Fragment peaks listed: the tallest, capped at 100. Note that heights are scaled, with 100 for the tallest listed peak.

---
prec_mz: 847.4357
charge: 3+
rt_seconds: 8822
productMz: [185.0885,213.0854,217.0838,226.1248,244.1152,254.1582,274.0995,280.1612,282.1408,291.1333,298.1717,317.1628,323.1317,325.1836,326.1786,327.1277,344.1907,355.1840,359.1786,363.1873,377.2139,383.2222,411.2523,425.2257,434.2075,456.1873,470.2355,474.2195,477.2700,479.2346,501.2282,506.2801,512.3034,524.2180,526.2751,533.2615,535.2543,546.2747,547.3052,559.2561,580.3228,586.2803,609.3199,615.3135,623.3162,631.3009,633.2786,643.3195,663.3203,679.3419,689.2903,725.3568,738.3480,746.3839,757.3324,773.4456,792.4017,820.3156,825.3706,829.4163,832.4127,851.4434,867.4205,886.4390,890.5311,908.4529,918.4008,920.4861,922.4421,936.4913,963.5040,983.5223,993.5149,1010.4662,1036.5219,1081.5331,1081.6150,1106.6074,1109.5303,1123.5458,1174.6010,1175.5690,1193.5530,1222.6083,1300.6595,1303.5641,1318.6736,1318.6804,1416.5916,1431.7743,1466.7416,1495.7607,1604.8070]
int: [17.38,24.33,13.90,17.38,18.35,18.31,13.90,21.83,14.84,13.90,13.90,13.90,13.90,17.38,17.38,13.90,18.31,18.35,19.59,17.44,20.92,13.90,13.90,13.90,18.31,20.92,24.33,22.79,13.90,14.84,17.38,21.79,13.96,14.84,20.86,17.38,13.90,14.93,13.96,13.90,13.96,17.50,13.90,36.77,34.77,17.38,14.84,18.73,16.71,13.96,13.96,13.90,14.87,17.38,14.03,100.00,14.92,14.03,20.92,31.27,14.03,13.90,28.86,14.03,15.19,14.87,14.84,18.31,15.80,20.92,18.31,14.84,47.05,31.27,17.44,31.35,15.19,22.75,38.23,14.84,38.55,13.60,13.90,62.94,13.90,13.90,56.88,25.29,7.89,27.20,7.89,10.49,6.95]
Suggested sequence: VSGQSTQHQGVLPDIGYPSIIDTK
Confidence in the match: highly likely
Next best: none close
Molecular formula: C111H178N30O38; Calculated mass: 2539.2918 Da; Precursor error: -2.6 ppm; Explained intensity: 26%; Backbone bonds with an ion: 9 of 23; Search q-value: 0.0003
Fragment assignments: 363.1873 = y(3); 546.2747 = b(11)-H2O++; 773.4456 = y(7); 825.3706 = b(8); 936.4913 = y(8); 993.5149 = y(9); 1010.4662 = b(10); 1081.5331 = a(11); 1106.6074 = y(10); 1109.5303 = b(11); 1222.6083 = b(12); 1300.6595 = y(12)-H2O; 1318.6804 = y(12); 1431.7743 = y(13); 1604.8070 = b(16)

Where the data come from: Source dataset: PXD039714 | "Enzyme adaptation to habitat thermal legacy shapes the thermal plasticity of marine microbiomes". Experimental condition: organism: marine sediment microbial community; material: marine sediment proteome. Digestion protease: trypsin. Acquisition was done on TripleTOF 5600.